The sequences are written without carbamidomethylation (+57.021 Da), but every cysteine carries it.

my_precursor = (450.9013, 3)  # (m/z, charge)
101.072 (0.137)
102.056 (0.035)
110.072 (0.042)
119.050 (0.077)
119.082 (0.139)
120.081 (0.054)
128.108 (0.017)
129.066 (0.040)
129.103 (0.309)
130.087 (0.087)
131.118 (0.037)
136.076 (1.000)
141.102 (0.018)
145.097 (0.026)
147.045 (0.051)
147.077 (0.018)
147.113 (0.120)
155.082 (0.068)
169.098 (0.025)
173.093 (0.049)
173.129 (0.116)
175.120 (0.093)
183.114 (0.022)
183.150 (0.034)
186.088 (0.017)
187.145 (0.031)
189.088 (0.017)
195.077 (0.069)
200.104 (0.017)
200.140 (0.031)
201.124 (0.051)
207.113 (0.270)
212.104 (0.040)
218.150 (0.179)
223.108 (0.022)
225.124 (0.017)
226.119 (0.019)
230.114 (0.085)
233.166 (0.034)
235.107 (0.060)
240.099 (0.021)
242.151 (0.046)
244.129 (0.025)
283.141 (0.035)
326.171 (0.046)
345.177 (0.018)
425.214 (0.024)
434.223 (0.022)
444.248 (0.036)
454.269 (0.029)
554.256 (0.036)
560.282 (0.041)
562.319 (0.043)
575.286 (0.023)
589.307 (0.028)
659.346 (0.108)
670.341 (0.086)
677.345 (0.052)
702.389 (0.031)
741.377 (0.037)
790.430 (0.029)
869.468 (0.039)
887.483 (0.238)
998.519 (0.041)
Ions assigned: y1 +K = 147.113 | y2 +A = 218.150 | y4 +TD = 434.223 | y5 +K = 562.319 | y6 +D = 677.345 | y7 +L = 790.430 | y8 +P = 887.483 | y8++ = 444.248 | b2 +YA = 235.107 | y1-H2O = 129.103 | y1-NH3 = 130.087 | y2-H2O = 200.140 | y2-NH3 = 201.124 | y8-H2O = 869.468 | y9-NH3 = 998.519 | a2 = 207.113 | int. AT-CO = 145.097 | int. AT-H2O = 155.082 | int. AT = 173.093 | int. TQ-H2O = 212.104 | int. QP = 226.119 | int. TQ = 230.114 | int. DK = 244.129 | int. PLD = 326.171 | int. DKT = 345.177 | int. PLDK = 454.269 | int. PLDKTD = 670.341 | immonium Q = 101.072 | immonium Y = 136.076
Suggested sequence: YATQPLDKTDAK
Assignment confidence: 99%
Formula: C59H95N15O21; Precursor error: -0.5 ppm; Explained intensity: 69%; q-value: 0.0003

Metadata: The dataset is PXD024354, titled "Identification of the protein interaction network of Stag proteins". The sample was sourced from Homo sapiens. The study maps chromatin-bound STAG1 (SA1) interaction partners in HCT116 cells with and without acute auxin-induced RAD21 (cohesin) degradation. SA1 immunoprecipitations from untreated, auxin-treated, control siRNA and SA1 siRNA cells, plus IgG mock pulldowns, were compared by label-free quantification in three biological replicates. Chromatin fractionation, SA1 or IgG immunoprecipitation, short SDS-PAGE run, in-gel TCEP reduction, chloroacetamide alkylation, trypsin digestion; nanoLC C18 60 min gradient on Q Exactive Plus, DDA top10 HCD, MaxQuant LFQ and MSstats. The peptides come from proteins digested with trypsin. These are deconvoluted peaks, so an ion of higher charge, the precursor included, can appear at its 1+ m/z.